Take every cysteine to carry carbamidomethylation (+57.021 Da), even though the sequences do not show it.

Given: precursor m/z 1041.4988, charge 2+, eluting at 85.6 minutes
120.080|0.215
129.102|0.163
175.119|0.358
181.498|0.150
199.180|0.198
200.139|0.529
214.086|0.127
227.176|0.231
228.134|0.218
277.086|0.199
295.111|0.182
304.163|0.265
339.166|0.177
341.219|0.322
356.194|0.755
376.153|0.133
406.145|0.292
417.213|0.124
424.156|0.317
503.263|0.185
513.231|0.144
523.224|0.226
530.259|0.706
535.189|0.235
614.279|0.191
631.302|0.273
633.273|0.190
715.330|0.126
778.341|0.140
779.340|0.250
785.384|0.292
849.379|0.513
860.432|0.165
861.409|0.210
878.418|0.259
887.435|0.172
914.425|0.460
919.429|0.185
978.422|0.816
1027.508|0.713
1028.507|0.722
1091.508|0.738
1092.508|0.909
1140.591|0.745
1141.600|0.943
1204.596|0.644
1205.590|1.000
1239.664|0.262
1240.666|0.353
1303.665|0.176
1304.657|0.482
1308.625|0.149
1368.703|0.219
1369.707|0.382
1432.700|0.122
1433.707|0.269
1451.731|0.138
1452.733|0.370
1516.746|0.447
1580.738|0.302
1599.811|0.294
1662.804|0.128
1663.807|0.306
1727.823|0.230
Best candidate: NLQFM[+15.9949]EVIIEAM[+15.9949]TPEER 0.99
Modified residues: oxidation on M5 and oxidation on M12
Calculated mass: 2080.9809 Da
Cleavages seen: 14 of 16
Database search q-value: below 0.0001
Residues whose order the peaks leave open: N1-L2, P14-E15
Identified fragments: imm F = 120.080, y1 = 175.119, internal II-CO = 199.180, a2 = 200.139, internal II = 227.176, b2 = 228.134, internal M[+15.9949]E = 277.086, internal FM[+15.9949] = 295.111, y2 = 304.163, b3-NH3 = 339.166, b3 = 356.194, internal M[+15.9949]EV = 376.153, internal FM[+15.9949]E-H2O = 406.145, internal FM[+15.9949]E = 424.156, b4 = 503.263, y4-NH3 = 513.231, internal FM[+15.9949]EV = 523.224, y4 = 530.259, y5-NH3 = 614.279, y5 = 631.302, b5-NH3 = 633.273, y6 = 778.341, b6 = 779.340, y7-CH4SO = 785.384, y7 = 849.379, b7 = 878.418, y8-CH4SO = 914.425, y15-NH3(2+) = 919.429, y8 = 978.422, y9-CH4SO = 1027.508, y9-CH4SO 13C = 1028.507, y9 = 1091.508, y9 13C = 1092.508, y10-CH4SO = 1140.591, y10-CH4SO 13C = 1141.600, y10 = 1204.596, y11-CH4SO = 1239.664, b11-CH4SO = 1240.666, y11 = 1303.665, b11 = 1304.657, y12-CH4SO = 1368.703, y12 = 1432.700, y14-CH4SO = 1662.804

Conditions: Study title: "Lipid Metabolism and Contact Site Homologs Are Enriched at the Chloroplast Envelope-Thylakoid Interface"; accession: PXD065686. The biological source of the sample is Lathyrus oleraceus. The sample: material: chloroplast membrane fraction; extract: sucrose gradient membrane fraction, in-gel tryptic digest. The digestion used trypsin. Instrument of acquisition: Orbitrap Eclipse.